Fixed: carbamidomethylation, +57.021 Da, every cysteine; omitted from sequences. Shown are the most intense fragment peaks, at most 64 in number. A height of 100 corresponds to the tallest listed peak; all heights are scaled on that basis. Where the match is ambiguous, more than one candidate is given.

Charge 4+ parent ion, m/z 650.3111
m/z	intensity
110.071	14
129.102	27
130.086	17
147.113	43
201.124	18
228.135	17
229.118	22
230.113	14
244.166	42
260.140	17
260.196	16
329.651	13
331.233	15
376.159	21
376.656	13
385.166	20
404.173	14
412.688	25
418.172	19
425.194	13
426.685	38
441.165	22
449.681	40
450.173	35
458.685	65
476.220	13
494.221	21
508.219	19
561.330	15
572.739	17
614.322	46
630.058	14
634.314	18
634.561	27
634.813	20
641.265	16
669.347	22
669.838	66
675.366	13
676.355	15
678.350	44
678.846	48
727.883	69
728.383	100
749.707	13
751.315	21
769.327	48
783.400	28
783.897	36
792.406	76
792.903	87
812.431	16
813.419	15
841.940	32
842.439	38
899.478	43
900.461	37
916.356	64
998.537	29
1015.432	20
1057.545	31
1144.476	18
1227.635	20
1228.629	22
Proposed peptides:
1) TWHESQM[+15.9949]VEVQTQVSHNTEALK (confident, 99%)
Modifications: oxidation on M7; Error: -1.0 ppm; Intensity explained: 80%; Bonds covered: 15 of 21; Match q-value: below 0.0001
Annotation: imm H 110.071, y1-H2O+ 129.102, y1-NH3+ 130.086, y1+ 147.113, int. VE-CO 201.124, int. VQ 228.135, int. VE 229.118, int. QT 230.113, a2+ 260.140, y2+ 260.196, y3+ 331.233, b6-H2O++ 376.159, b6-NH3++ 376.656, b6++ 385.166, b3+ 425.194, b7-H2O++ 449.681, b7-NH3++ 450.173, b7++ 458.685, b8++ 508.219, y5+ 561.330, b9++ 572.739, y11++ 614.322, p-CH4SO++++ 634.314, p-CH4SO++++ isotope 634.561, p-CH4SO++++ 2nd isotope 634.813, b5+ 641.265, y12-H2O++ 669.347, y12-NH3++ 669.838, y6+ 675.366, y12++ 678.350, y12++ isotope 678.846, y13++ 727.883, y13++ isotope 728.383, b6-H2O+ 751.315, b6+ 769.327, y14-H2O++ 783.400, y14-NH3++ 783.897, y14++ 792.406, y14++ isotope 792.903, y7+ 812.431, y15++ 841.940, y15++ isotope 842.439, b7+ 916.356, y9+ 998.537, b8+ 1015.432, b9+ 1144.476, y11+ 1227.635, y11+ isotope 1228.629

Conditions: Species of origin: Scophthalmus maximus. Sample conditions: material: liver lipid droplets; time: 48 hours post-injection; treatment: PBS injection (control). Enzyme: trypsin. Precursors were fragmented using HCD; instrument: Q Exactive HF.